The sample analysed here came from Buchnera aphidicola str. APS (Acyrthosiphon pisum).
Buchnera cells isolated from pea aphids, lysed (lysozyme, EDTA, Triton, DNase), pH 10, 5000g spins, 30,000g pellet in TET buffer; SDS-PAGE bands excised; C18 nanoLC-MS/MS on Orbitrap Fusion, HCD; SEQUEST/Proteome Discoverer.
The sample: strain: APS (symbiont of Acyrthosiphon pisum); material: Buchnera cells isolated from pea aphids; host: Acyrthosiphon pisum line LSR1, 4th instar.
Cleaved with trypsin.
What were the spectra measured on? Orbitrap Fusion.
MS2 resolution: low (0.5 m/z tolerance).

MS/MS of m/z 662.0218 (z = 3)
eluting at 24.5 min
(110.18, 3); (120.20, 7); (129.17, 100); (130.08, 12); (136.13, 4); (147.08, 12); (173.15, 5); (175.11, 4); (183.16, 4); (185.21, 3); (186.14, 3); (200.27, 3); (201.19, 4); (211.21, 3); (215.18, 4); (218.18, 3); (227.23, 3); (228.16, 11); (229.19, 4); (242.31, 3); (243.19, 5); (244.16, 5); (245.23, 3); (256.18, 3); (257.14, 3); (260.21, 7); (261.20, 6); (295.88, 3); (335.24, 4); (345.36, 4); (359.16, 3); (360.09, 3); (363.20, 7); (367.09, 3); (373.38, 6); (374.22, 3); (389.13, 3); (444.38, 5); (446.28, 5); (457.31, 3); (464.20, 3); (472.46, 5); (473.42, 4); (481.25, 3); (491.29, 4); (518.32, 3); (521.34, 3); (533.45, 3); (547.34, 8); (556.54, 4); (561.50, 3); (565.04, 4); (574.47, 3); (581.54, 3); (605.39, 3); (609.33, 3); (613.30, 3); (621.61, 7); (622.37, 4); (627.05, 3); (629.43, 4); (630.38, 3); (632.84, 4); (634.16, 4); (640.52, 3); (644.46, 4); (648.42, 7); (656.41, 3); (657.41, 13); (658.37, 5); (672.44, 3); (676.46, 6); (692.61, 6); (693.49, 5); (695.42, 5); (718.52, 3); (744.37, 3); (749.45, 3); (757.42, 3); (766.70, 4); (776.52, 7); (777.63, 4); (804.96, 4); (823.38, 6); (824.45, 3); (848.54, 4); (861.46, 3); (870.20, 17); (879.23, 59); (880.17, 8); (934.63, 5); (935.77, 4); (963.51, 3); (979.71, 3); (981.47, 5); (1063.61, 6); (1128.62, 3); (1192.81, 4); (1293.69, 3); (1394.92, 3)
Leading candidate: KENNNFYILVNDLFLK (0.65); else VYNEKFSNEEEKIIIK selected as M+1 (0.10)
What each peak is for the first candidate: 120.20 is imm F | 129.17 is y1-H2O | 136.13 is imm Y | 147.08 is y1 | 260.21 is y2 | 749.45 is y6 | 848.54 is y7